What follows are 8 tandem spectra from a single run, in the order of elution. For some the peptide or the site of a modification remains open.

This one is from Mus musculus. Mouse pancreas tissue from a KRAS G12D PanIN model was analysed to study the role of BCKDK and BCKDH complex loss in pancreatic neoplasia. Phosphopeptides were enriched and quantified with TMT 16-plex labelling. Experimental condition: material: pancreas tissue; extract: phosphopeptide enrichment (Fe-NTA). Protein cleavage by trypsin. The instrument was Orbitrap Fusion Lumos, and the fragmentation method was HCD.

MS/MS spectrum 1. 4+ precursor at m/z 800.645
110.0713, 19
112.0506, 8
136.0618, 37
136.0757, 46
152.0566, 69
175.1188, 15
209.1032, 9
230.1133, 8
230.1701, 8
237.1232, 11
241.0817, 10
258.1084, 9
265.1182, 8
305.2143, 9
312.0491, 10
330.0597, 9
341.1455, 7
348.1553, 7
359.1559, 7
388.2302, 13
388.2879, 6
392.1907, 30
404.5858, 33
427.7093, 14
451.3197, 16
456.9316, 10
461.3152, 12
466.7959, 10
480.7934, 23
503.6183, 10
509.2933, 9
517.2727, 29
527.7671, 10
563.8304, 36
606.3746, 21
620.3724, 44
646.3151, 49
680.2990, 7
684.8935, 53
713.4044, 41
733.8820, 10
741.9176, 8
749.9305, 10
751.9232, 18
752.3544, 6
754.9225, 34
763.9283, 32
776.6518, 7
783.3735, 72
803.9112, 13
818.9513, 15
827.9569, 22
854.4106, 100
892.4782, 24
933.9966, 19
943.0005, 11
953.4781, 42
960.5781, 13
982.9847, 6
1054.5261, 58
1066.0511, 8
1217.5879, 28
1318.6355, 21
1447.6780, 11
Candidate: [TMTpro]-RPLTTSPS[Phospho]LEGTQETYTVAHEENVR
Confidence in the match: confident
Other contenders: none
Formula: C127[13C]7H217N36[15N]2O50P
Share of listed intensity explained: 70%
Peak labels: y(1) = 175.1188, y(3) = 388.2302, y(4) = 517.2727, y(5) = 646.3151, y(6) = 783.3735, y(6)++ = 392.1907, y(7) = 854.4106, y(7)++ = 427.7093, y(8) = 953.4781, y(9) = 1054.5261, y(9)++ = 527.7671, y(10) = 1217.5879, y(11) = 1318.6355, y(12) = 1447.6780, b(1) = 461.3152, b(6) = 960.5781, b(6)++ = 480.7934, b(10)++ = 733.8820, b(8)-H3PO4++ = 563.8304, b(9)-H3PO4++ = 620.3724, b(10)-H3PO4++ = 684.8935, b(11)-H3PO4++ = 713.4044, b(12)-H3PO4++ = 763.9283, b(12)-H2O++ = 803.9112, b(13)-H3PO4++ = 827.9569, b(14)-H3PO4++ = 892.4782, b(15)-H3PO4++ = 943.0005, b(15)-H2O++ = 982.9847, int(AH) = 209.1032, int(TQ) = 230.1133, int(TY-CO) = 237.1232, int(QE) = 258.1084, int(TY) = 265.1182, int(TQE-H2O) = 341.1455, int(TQE) = 359.1559, imm H = 110.0713, imm Y = 136.0757, whole tag = 305.2143

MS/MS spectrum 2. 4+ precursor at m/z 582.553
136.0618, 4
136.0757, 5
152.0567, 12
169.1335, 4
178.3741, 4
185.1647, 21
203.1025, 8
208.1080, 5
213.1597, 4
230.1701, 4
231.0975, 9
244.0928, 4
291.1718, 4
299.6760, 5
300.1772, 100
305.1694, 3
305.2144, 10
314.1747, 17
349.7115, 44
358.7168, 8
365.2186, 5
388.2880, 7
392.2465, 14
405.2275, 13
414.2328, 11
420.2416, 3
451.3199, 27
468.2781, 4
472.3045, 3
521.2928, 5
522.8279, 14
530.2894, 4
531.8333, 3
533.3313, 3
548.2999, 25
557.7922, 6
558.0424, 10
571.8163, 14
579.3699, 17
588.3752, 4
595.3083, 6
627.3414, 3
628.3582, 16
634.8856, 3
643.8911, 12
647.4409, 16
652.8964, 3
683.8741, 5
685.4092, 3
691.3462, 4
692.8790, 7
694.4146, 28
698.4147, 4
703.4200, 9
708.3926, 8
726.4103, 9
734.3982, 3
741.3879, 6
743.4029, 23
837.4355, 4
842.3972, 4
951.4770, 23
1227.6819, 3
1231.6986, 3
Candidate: [TMTpro]-SSS[Phospho]PVTELTARS[Phospho]PVK[TMTpro]
Confidence in the match: likely
Other contenders: [TMTpro]-SS[Phospho]SPVTELTARS[Phospho]PVK[TMTpro] (unlikely)
Peak labels under the best match: y(1) = 451.3199, y(3) = 647.4409, y(6)++ = 521.2928, y(7)++ = 571.8163, y(8)++ = 628.3582, y(9)++ = 692.8790, y(10)++ = 743.4029, b(1) = 392.2465, b(5) = 842.3972, y(6)-H3PO4++ = 472.3045, y(7)-H3PO4++ = 522.8279, y(8)-H3PO4++ = 579.3699, y(9)-H3PO4++ = 643.8911, y(9)-H2O++ = 683.8741, y(10)-H3PO4++ = 694.4146, y(10)-H2O++ = 734.3982, b(3)-H3PO4 = 548.2999, b(11)-H3PO4++ = 708.3926, whole tag = 305.2144

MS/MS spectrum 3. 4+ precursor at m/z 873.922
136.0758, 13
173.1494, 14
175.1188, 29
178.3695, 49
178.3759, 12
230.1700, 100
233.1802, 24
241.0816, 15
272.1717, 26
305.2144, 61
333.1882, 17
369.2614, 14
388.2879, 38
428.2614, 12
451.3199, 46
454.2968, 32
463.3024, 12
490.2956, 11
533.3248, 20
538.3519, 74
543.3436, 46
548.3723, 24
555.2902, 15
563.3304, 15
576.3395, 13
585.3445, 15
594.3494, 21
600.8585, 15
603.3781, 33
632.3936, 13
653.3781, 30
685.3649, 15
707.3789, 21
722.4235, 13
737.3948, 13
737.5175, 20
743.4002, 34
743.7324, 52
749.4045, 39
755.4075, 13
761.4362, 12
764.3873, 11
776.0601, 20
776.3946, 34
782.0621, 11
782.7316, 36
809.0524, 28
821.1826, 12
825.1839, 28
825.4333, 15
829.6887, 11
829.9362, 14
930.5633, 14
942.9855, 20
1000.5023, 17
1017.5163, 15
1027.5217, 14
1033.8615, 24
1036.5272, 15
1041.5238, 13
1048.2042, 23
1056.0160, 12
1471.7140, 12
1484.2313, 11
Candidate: [TMTpro]-K[TMTpro]TS[Phospho]FDENDS[Phospho]EELEDK[TMTpro]DSK[TMTpro]
Confidence in the match: probable
Other contenders: [TMTpro]-K[TMTpro]T[Phospho]SFDENDS[Phospho]EELEDK[TMTpro]DSK[TMTpro] (unlikely)
Formula: C118[13C]28H236N26[15N]8O58P2
Share of listed intensity explained: 25%
Peak labels under the best match: y(1) = 451.3199, y(2) = 538.3519, y(3) = 653.3781, y(4)++ = 543.3436, y(5)++ = 600.8585, b(1) = 737.5175, b(1)++ = 369.2614, y(11)-H3PO4++ = 942.9855, b(3)-H3PO4++ = 454.2968, b(5)-H3PO4++ = 585.3445, whole tag = 305.2144

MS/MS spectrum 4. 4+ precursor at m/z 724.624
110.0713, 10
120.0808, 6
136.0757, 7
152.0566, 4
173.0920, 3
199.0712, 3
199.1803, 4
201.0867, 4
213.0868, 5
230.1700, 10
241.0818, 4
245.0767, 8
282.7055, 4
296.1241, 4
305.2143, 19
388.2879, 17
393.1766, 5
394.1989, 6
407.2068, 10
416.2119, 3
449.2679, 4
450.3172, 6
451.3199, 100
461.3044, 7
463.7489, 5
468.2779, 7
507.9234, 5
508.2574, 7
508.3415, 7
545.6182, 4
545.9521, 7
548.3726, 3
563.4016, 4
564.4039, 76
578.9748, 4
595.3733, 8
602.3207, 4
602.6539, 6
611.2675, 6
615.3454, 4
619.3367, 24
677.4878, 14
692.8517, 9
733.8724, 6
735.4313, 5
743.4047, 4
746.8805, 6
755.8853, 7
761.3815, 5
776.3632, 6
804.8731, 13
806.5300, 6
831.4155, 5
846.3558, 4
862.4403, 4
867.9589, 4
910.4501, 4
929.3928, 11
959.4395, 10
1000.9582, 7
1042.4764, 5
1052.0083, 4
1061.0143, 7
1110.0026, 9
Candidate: [TMTpro]-GSTS[Phospho]PDLLMHQGPPDTAEIIK[TMTpro]
Confidence in the match: probable
Other contenders: [TMTpro]-GST[Phospho]SPDLLMHQGPPDTAEIIK[TMTpro] (unlikely)
Formula: C111[13C]14H206N27[15N]4O42PS
Share of listed intensity explained: 61%
Peak labels under the best match: y(1) = 451.3199, y(2) = 564.4039, y(2)++ = 282.7055, y(3) = 677.4878, y(4) = 806.5300, b(2) = 449.2679, b(6) = 929.3928, b(7) = 1042.4764, b(11)++ = 776.3632, b(12)++ = 804.8731, b(15)++ = 959.4395, b(18)++ = 1110.0026, b(4)-H3PO4 = 619.3367, b(6)-H3PO4 = 831.4155, b(12)-H3PO4++ = 755.8853, b(15)-H3PO4++ = 910.4501, b(16)-H2O++ = 1000.9582, b(18)-H3PO4++ = 1061.0143, int(TA) = 173.0920, int(AE) = 201.0867, int(PD) = 213.0868, int(PPDTAE) = 611.2675, imm H = 110.0713, whole tag = 305.2143

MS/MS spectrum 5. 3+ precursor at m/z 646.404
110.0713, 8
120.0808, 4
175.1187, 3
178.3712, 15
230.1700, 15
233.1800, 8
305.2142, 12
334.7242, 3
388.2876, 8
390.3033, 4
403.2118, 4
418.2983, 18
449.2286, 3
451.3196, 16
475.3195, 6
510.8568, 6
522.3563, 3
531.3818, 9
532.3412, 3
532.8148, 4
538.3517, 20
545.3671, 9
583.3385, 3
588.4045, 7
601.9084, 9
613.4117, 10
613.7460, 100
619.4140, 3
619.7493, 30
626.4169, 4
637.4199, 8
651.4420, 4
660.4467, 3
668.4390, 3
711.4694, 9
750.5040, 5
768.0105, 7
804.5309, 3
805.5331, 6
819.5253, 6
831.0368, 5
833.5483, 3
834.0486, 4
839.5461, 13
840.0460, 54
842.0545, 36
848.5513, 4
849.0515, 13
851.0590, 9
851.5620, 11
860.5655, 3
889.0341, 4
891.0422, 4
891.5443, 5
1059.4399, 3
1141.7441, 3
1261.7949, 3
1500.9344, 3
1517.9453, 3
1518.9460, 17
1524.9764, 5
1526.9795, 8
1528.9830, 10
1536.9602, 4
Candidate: [TMTpro]-LGLK[TMTpro]S[Phospho]LVSK[TMTpro]
Confidence in the match: confident
Other contenders: none
Formula: C67[13C]21H157N14[15N]6O24P
Share of listed intensity explained: 39%
Peak labels: y(1) = 451.3196, y(2) = 538.3517, y(3) = 637.4199, y(4) = 750.5040, b(1) = 418.2983, b(2) = 475.3195, b(3) = 588.4045, b(4)++ = 510.8568, y(3)-H2O = 619.4140, y(5)-H3PO4 = 819.5253, y(6)-H3PO4++ = 626.4169, y(8)-H3PO4++ = 711.4694, b(5)-H3PO4++ = 545.3671, b(6)-H3PO4++ = 601.9084, b(7)-H3PO4++ = 651.4420, a(1) = 390.3033, p-H3PO4+++ = 613.7460, whole tag = 305.2142

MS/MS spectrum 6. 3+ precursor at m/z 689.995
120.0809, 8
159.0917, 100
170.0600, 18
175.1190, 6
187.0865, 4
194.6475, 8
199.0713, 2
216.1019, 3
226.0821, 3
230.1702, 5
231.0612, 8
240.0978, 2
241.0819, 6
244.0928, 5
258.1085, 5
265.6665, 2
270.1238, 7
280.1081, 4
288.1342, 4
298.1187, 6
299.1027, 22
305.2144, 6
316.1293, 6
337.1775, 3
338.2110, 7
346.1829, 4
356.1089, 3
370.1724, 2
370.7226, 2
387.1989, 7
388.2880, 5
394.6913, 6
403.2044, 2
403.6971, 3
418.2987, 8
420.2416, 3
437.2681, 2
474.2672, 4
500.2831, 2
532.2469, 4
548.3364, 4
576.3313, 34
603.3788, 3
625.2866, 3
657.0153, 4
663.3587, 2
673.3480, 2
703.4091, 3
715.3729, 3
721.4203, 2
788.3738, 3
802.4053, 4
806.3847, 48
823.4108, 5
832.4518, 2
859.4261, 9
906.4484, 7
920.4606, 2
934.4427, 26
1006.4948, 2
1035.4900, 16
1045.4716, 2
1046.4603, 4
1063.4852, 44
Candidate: [TMTpro]-ISS[Phospho]FENFGSSQLPDR
Confidence in the match: possible
Other contenders: [TMTpro]-IS[Phospho]SFENFGSSQLPDR (possible)
Peak labels under the best match: y(1) = 175.1190, y(3) = 387.1989, y(4) = 500.2831, y(6) = 715.3729, y(7) = 802.4053, y(8) = 859.4261, y(9) = 1006.4948, b(1) = 418.2987, y(3)-NH3 = 370.1724, b(4)-H3PO4 = 721.4203, imm F = 120.0809, whole tag = 305.2144

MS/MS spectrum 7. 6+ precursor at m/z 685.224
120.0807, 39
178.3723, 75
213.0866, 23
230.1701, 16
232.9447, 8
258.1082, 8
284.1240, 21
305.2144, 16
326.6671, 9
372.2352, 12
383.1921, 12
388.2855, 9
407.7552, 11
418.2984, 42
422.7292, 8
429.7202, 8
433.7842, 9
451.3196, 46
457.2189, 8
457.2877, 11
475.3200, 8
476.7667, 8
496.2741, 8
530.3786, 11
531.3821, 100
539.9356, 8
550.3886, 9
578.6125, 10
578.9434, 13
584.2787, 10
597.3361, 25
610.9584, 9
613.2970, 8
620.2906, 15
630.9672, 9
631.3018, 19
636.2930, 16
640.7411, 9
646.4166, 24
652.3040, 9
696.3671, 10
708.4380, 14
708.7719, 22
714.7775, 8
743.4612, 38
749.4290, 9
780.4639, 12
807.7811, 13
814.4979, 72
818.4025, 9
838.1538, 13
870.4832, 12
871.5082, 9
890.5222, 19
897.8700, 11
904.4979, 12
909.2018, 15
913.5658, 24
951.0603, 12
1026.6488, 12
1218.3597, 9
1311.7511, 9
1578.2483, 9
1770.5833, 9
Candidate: [TMTpro]-LLPDAVLEQLTTASEADIK[TMTpro]K[TMTpro]S[Phospho]PENVK[TMTpro]
Confidence in the match: possible
Other contenders: [TMTpro]-LLPDAVLEQLTTAS[Phospho]EADIK[TMTpro]K[TMTpro]SPENVK[TMTpro] (unlikely); [TMTpro]-LLPDAVLEQLT[Phospho]TASEADIK[TMTpro]K[TMTpro]SPENVK[TMTpro] (unlikely); [TMTpro]-LLPDAVLEQLTT[Phospho]ASEADIK[TMTpro]K[TMTpro]SPENVK[TMTpro] (unlikely)
Peak labels under the best match: y(1) = 451.3196, y(2) = 550.3886, y(5) = 890.5222, y(15)+++ = 870.4832, b(1) = 418.2984, b(2) = 531.3821, b(4) = 743.4612, b(5) = 814.4979, b(6) = 913.5658, b(7) = 1026.6488, y(3)-H2O = 646.4166, int(PDA) = 284.1240, int(PDAV) = 383.1921, int(PDAVL) = 496.2741, whole tag = 305.2144

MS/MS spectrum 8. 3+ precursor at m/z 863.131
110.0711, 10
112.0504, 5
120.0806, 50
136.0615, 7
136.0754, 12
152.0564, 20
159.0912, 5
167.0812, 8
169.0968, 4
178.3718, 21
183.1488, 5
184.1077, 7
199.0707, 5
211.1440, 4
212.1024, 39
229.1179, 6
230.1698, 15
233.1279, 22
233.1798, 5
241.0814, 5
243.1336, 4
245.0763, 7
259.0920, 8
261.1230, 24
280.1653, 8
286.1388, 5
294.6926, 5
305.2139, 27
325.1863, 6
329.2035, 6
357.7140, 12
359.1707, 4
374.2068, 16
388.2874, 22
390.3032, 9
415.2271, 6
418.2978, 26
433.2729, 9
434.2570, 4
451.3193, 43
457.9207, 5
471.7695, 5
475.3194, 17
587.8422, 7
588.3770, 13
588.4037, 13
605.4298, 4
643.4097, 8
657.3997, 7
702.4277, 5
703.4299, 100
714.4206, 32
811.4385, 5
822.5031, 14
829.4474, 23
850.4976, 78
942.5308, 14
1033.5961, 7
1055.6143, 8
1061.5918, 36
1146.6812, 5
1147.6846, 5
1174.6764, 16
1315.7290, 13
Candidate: [TMTpro]-LGLDFPNLPYLIDGS[Phospho]HK[TMTpro]
Confidence in the match: confident
Other contenders: none
Formula: C105[13C]14H186N23[15N]4O34P
Share of listed intensity explained: 79%
Peak labels: y(1) = 451.3193, y(2) = 588.3770, y(2)++ = 294.6926, b(1) = 418.2978, b(2) = 475.3194, b(3) = 588.4037, b(4) = 703.4299, b(5) = 850.4976, b(7) = 1061.5918, b(8) = 1174.6764, y(3)-H3PO4 = 657.3997, y(3)-H3PO4++ = 329.2035, y(4)-H3PO4 = 714.4206, y(4)-H3PO4++ = 357.7140, y(5)-H3PO4 = 829.4474, y(5)-H3PO4++ = 415.2271, y(6)-H3PO4 = 942.5308, y(6)-H3PO4++ = 471.7695, y(7)-H3PO4 = 1055.6143, y(9)-H3PO4 = 1315.7290, a(1) = 390.3032, a(5) = 822.5031, a(7) = 1033.5961, a(8) = 1146.6812, int(LP-CO) = 183.1488, int(PN-CO) = 184.1077, int(LP) = 211.1440, int(PN) = 212.1024, int(LD) = 229.1179, int(PY-CO) = 233.1279, int(PY) = 261.1230, int(GLD) = 286.1388, int(PNL) = 325.1863, int(FPN) = 359.1707, int(LPY) = 374.2068, imm H = 110.0711, imm F = 120.0806, imm Y = 136.0754, whole tag = 305.2139, a(8) isotope = 1147.6846